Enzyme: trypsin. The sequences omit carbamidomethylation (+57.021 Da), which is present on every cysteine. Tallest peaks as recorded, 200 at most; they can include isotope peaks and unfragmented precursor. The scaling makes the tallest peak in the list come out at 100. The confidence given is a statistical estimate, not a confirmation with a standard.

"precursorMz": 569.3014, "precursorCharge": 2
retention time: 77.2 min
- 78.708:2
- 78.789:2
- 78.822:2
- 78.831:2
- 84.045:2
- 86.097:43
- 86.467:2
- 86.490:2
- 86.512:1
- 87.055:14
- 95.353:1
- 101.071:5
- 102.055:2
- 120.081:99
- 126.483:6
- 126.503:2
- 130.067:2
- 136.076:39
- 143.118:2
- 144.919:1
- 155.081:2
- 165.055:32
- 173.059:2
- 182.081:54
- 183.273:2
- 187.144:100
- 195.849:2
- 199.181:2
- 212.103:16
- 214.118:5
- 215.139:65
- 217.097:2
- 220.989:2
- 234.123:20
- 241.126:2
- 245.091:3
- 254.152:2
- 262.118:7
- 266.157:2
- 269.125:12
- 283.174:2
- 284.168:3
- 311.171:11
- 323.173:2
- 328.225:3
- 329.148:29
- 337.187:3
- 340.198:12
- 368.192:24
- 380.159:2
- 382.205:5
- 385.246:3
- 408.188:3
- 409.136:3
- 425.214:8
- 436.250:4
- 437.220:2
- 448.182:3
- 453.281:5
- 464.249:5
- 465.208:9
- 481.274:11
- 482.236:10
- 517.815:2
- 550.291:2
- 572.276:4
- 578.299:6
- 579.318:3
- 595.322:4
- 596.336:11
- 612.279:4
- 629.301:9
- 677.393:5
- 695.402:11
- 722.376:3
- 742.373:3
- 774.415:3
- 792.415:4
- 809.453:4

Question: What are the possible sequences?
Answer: TLIGPNVNFY, probability 0.99

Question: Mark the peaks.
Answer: immonium L/I 86.097 | immonium N 87.055 | immonium F 120.081 | immonium Y 136.076 | int(GP) 155.081 | y1 182.081 | a2 187.144 | int(PN) 212.103 | int(NV) 214.118 | b2 215.139 | int(NF-CO) 234.123 | int(NF) 262.118 | int(GPN) 269.125 | int(PNV) 311.171 | b3 328.225 | y2 329.148 | int(GPNV) 368.192 | b4 385.246 | int(PNVN) 425.214 | b6-NH3 579.318 | b6 596.336 | b7-H2O 677.393 | b7 695.402 | b8-NH3 792.415 | b8 809.453

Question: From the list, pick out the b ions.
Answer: b2, b3, b4, b6, b7 and b8.

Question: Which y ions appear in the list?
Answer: y1 and y2.

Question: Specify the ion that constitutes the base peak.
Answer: The m/z 187.144 peak is a2, meaning the first 2 residues (TL), charge 1+, minus CO.

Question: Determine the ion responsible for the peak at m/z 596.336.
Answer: Assignment for m/z 596.336: b6, i.e. the first 6 residues (TLIGPN), charge 1+.